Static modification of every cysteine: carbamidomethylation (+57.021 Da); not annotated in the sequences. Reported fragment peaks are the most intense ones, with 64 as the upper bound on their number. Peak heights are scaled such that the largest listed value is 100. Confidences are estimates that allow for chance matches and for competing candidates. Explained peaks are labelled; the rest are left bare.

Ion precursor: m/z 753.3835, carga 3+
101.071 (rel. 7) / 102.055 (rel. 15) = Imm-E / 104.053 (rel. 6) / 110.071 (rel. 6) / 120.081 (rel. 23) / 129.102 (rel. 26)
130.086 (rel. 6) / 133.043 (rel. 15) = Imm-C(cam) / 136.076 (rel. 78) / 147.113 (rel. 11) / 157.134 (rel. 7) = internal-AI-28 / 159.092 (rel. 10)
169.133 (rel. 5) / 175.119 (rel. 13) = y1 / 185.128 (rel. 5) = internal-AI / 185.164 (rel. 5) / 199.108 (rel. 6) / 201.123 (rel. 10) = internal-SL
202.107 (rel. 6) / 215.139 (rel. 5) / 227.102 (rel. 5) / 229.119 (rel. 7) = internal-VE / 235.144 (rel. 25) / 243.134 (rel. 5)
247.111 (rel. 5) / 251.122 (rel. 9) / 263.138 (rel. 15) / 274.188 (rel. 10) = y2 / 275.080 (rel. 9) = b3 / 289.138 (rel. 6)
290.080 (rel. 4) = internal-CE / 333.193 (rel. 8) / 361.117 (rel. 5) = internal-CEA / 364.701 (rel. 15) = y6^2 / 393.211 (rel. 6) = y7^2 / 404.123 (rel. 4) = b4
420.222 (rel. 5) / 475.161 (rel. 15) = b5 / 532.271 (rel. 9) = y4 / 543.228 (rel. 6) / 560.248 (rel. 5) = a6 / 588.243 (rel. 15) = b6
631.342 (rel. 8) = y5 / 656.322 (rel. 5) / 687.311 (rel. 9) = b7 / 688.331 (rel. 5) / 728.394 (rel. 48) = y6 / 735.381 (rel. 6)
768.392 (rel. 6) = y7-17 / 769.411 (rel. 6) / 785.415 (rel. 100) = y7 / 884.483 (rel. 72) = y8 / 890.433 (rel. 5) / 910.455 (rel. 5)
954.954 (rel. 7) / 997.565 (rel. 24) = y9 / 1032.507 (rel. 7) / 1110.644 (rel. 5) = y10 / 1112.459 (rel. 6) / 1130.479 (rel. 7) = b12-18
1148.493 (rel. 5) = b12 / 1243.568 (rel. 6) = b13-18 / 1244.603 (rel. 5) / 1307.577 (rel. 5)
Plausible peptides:
#1 GGCEAIVDTGTSLIVGPVEEVR, high, 99%
Calculated mass: 2257.1260 Da
Intensity explained: 57%
Backbone bonds with an ion: 14 of 21
Residues the ladder does not order: G1-C3, D8-S12

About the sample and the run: Proteolysis: trypsin. The instrument in this experiment was Orbitrap Exploris 480.